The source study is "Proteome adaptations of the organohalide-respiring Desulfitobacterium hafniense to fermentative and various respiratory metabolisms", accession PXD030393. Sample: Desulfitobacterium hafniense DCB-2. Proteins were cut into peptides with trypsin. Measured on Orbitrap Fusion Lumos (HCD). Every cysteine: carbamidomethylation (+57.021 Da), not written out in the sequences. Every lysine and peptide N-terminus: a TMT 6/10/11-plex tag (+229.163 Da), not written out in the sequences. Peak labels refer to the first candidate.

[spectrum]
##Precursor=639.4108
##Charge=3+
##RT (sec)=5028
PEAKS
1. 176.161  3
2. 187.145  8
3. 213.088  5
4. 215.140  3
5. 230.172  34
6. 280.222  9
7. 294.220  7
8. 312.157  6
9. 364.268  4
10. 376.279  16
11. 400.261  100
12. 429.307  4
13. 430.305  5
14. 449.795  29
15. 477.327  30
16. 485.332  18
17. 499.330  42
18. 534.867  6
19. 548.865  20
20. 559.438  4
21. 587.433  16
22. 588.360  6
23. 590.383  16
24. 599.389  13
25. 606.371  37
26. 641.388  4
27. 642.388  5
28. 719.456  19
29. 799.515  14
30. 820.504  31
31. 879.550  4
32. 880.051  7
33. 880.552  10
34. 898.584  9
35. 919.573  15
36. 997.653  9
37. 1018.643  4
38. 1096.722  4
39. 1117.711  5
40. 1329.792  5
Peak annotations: 376.279: y(1) +K, 477.327: y(2) +T, 606.371: y(3) +E, 719.456: y(4) +I, 820.504: y(5) +T, 919.573: y(6) +V, 1018.643: y(7) +V, 1117.711: y(8) +V, 1329.792: y(10) +PD, 587.433: b(1) +K, 294.220: b(1)++, 799.515: b(3) +PD, 400.261: b(3)++, 898.584: b(4) +V, 449.795: b(4)++, 997.653: b(5) +V, 499.330: b(5)++, 1096.722: b(6) +V, 548.865: b(6)++, 599.389: b(7)++ +T, 588.360: y(3)-H2O, 590.383: b(7)-H2O++, 559.438: a(1), 187.145: TI-CO internal, 213.088: PD internal, 215.140: TI internal, 312.157: PDV internal, 230.172: tag ion
Candidate sequences: {"KPDVVVTIETK": 0.99}
Theoretical neutral mass: 1915.1962 Da | Error: +7.5 ppm | Bond coverage: 9 of 10 | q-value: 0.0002 | Source protein: Purine operon repressor, PurR (Dhaf_0089, B8FY53) | Residues: 131-141 | Taxon: Desulfitobacterium hafniense | Observed mass: 1915.211 Da | Order not fixed by the main ion series: P2-D3